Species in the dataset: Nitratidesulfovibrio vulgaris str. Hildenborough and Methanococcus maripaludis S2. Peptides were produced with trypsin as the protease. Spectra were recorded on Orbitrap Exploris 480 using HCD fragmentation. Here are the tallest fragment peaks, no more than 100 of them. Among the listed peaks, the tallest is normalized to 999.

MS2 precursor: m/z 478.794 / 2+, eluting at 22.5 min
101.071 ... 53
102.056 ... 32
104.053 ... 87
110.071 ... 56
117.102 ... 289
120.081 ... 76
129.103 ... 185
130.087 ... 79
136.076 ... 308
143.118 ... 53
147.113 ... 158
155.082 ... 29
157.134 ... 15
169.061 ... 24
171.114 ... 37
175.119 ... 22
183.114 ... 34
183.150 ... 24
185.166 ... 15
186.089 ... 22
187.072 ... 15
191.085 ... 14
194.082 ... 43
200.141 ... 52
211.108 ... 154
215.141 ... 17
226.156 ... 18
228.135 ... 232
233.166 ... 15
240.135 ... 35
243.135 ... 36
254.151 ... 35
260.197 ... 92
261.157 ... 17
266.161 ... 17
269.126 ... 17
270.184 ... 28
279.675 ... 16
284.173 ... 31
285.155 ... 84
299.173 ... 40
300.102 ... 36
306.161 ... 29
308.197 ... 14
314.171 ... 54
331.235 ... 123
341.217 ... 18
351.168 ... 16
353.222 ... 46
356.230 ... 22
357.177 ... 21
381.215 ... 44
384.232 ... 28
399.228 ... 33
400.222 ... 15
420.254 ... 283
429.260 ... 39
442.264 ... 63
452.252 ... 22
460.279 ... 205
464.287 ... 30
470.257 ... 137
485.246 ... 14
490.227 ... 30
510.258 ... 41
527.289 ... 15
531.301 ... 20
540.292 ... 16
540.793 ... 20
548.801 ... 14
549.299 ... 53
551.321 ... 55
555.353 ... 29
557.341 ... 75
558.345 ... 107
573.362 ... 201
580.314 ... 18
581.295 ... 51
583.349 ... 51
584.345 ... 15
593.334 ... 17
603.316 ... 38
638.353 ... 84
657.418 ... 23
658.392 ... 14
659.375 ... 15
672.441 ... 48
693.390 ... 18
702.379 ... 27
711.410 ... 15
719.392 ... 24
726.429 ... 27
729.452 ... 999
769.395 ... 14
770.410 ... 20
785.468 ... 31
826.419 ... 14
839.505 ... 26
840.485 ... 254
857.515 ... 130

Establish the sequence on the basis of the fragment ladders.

The precursor has m/z 478.794 and charge 2+, which gives a neutral mass of 955.573 Da.

y fragments, read from the C-terminus, starting with one water and one proton (19.018):
y1 147.113: +128.095 = K
y2 260.197: +113.084 = L/I
y3 331.235: +71.038 = A
y4 460.279: +129.044 = E
y5 573.362: +113.083 = L/I
y? 729.452: +156.090 = possibly R, or G + V
y? 857.515: +128.063 = Q
From the end of the y ladder to the whole peptide (MH+): 99.07 = V

b ladder (N-terminus first), start = proton (1.007):
b2 228.135: +227.128 = possibly A + R, or L/I + N, or Q + V
b3 285.155: +57.020 = G

Joining the ladders at b 285.155 and y 573.362: 99.07 = V

Peptide: VQGVIEALK | calculated mass: 955.570 Da. Note that the steps do not separate L from I.

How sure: 99%
Ion assignments:
147.113  y1 +K
260.197  y2 +L
331.235  y3 +A
460.279  y4 +E
573.362  y5 +I
729.452  y7 +GV
857.515  y8 +Q
429.260  y8^2
228.135  b2 +VQ
285.155  b3 +G
129.103  y1-18
130.087  y1-17
442.264  y4-18
555.353  y5-18
356.230  y7-18^2
839.505  y8-18
840.485  y8-17
420.254  y8-18^2
211.108  b2-17
200.141  a2
186.089  QG internal
215.141  IE-28 internal
243.135  IE internal
270.184  GVI internal
314.171  IEA internal
399.228  GVIE internal
101.071  immonium Q
102.056  immonium E